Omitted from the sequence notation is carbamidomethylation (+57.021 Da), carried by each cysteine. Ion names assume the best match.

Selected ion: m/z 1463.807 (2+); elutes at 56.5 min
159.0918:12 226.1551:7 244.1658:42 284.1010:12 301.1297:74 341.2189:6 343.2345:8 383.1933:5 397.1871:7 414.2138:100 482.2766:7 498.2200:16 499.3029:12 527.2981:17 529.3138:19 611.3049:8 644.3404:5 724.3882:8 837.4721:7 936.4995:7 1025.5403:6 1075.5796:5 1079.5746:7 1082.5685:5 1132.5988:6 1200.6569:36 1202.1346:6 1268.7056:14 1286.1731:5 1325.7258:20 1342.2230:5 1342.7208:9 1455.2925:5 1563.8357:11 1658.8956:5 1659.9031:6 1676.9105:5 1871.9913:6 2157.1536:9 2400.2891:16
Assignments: 244.1658 is y2 | 343.2345 is y3 | 529.3138 is y4 | 644.3404 is y5 | 1268.7056 is y11 | 1325.7258 is y12 | 1563.8357 is y14 | 1676.9105 is y15 | 2400.2891 is y22 | 1200.6569 is y22^2+ | 301.1297 is b2 | 414.2138 is b3 | 527.2981 is b4 | 1658.8956 is b15 | 1342.2230 is b24^2+ | 226.1551 is y2-H2O | 1659.9031 is y15-NH3 | 284.1010 is b2-NH3 | 397.1871 is b3-NH3 | 499.3029 is a4 | 1455.2925 is prec-NH3^2+ | 341.2189 is internal-NLI | 383.1933 is internal-PEGV | 498.2200 is internal-PEGVD | 611.3049 is internal-PEGVDI | 159.0918 is immonium W | 1342.7208 is b24^2+ isotope
Peptide call: WNLIPEGVDILITHGPPLGFLDWVPK - 0.90
Formula: C142H212N32O35 | Monoisotopic mass: 2925.5793 Da | Bond coverage: 11 of 25 | Protein's organism: Homo sapiens | Observed mass: 2925.599 Da | Residues whose order the peaks leave open: W1-N2, P5-L11, T13-H14, P16-L21, P25-K26

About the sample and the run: The sample was prepared from Homo sapiens. Cleaved with trypsin. Fragmentation used: HCD.